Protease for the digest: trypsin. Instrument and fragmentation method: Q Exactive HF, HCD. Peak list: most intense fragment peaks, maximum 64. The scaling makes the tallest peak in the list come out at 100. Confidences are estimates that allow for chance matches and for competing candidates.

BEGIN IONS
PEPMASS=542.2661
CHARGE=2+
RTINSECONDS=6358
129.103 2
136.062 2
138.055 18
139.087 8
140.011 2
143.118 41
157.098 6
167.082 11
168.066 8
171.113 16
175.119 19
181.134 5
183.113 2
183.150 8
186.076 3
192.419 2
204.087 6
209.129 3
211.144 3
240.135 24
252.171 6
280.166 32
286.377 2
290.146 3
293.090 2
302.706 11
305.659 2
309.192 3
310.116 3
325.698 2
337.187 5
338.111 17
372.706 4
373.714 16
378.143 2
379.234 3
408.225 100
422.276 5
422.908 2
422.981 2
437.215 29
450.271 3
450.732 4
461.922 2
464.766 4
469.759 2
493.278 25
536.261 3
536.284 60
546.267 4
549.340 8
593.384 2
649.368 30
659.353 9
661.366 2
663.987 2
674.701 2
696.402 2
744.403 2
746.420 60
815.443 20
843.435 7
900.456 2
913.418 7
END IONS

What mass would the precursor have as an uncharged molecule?
By the relation M = (m/z − 1.00728) × 2, M is 1082.518 Da.

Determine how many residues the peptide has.
9 residues long.

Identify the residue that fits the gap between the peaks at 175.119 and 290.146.
Measured gap 115.027 versus residue mass 115.027: a match to aspartate (D).

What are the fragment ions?
* 175.119 = y1+ +R
* 290.146 = y2+ +D
* 437.215 = y3+ +F
* 536.284 = y4+ +V
* 649.368 = y5+ +I
* 746.420 = y6+ +P
* 373.714 = y6++
* 913.418 = y7+ +S(ph)
* 171.113 = b2+ +GI
* 338.111 = b3+ +S(ph)
* 815.443 = y7-H3PO4+
* 408.225 = y7-H3PO4++
* 464.766 = y8-H3PO4++
* 240.135 = b3-H3PO4+
* 337.187 = b4-H3PO4+
* 450.271 = b5-H3PO4+
* 549.340 = b6-H3PO4+
* 696.402 = b7-H3PO4+
* 143.118 = a2+
* 310.116 = a3+
* 493.278 = precursor-H3PO4++
* 183.150 = internal PI-CO
* 211.144 = internal PI
* 378.143 = internal IS(ph)P

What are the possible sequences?
GIS(ph)PIVFDR
Certainty: 0.99
Also possible: none

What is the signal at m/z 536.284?
At m/z 536.284: y4+, corresponding to the last 4 residues (VFDR), charge 1+.